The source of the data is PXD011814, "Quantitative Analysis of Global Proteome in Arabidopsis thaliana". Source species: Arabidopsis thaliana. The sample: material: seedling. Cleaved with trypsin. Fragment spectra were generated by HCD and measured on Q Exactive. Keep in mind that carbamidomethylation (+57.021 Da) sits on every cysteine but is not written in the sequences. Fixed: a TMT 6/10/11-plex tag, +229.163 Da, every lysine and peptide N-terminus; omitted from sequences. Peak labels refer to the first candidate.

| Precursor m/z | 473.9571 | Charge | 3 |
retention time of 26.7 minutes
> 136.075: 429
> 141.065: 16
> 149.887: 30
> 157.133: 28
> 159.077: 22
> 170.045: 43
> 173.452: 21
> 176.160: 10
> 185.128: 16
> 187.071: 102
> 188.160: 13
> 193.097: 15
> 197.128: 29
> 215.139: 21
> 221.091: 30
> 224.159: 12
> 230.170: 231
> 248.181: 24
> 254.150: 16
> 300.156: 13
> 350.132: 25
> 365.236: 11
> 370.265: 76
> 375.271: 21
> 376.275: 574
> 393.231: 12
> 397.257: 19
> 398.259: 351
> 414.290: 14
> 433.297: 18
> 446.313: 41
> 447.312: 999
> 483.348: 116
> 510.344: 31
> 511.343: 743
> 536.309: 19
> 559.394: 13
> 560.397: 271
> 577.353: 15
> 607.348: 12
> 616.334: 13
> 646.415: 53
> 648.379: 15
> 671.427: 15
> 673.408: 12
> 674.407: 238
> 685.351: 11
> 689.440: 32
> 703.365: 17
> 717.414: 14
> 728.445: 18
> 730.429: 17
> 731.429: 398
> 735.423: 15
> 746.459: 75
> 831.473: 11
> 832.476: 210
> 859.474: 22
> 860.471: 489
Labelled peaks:
| m/z | ion |
|---|---|
| 376.275 | y1 |
| 447.312 | y2 |
| 224.159 | y2++ |
| 560.397 | y3 |
| 689.440 | y4 |
| 746.459 | y5 |
| 398.259 | b2 |
| 511.343 | b3 |
| 674.407 | b4 |
| 731.429 | b5 |
| 860.471 | b6 |
| 671.427 | y4-H2O |
| 728.445 | y5-H2O |
| 370.265 | a2 |
| 483.348 | a3 |
| 646.415 | a4 |
| 832.476 | a6 |
| 157.133 | AL-CO internal |
| 159.077 | GE-CO internal |
| 185.128 | AL internal |
| 187.071 | GE internal |
| 193.097 | YG-CO internal |
| 221.091 | YG internal |
| 300.156 | GEL internal |
| 350.132 | YGE internal |
| 136.075 | Imm-Y |
| 230.170 | intact tag |
Peptide call: PALYGELAK - 99%
PTMs: only the fixed ones; Molecular formula: C61[13C]8H112N12[15N]2O17; Precursor error: -3.1 ppm; Intensity explained: 90%; Bond coverage: 7 of 8; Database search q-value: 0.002; Measured neutral mass: 1418.849 Da; Cleavage: one end was not made by the enzyme; Order not fixed by the main ion series: P1-A2